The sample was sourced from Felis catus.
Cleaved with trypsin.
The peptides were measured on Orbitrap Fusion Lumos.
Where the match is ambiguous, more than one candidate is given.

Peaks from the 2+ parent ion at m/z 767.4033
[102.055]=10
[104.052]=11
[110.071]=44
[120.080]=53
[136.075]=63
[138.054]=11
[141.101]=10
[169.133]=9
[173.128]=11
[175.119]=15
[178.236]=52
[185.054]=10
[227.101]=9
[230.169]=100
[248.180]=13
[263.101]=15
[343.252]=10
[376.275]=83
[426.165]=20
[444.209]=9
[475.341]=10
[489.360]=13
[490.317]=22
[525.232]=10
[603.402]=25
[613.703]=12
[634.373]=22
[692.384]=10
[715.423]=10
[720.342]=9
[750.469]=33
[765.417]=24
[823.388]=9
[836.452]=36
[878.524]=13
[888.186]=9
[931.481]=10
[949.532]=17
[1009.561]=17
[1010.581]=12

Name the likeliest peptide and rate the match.
FDYVMQFLNK(tmt) [secure, 99%]

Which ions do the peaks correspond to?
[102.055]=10 none
[104.052]=11 M immonium
[110.071]=44 none
[120.080]=53 F immonium
[136.075]=63 Y immonium
[138.054]=11 none
[141.101]=10 none
[169.133]=9 none
[173.128]=11 none
[175.119]=15 none
[178.236]=52 none
[185.054]=10 none
[227.101]=9 none
[230.169]=100 intact tag
[248.180]=13 none
[263.101]=15 b2
[343.252]=10 none
[376.275]=83 y1
[426.165]=20 b3
[444.209]=9 none
[475.341]=10 none
[489.360]=13 none
[490.317]=22 y2
[525.232]=10 b4
[603.402]=25 y3
[613.703]=12 none
[634.373]=22 none
[692.384]=10 none
[715.423]=10 none
[720.342]=9 none
[750.469]=33 y4
[765.417]=24 none
[823.388]=9 none
[836.452]=36 none
[878.524]=13 y5
[888.186]=9 none
[931.481]=10 none
[949.532]=17 none
[1009.561]=17 y6
[1010.581]=12 none

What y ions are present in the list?
y1, y2, y3, y4, y5 and y6.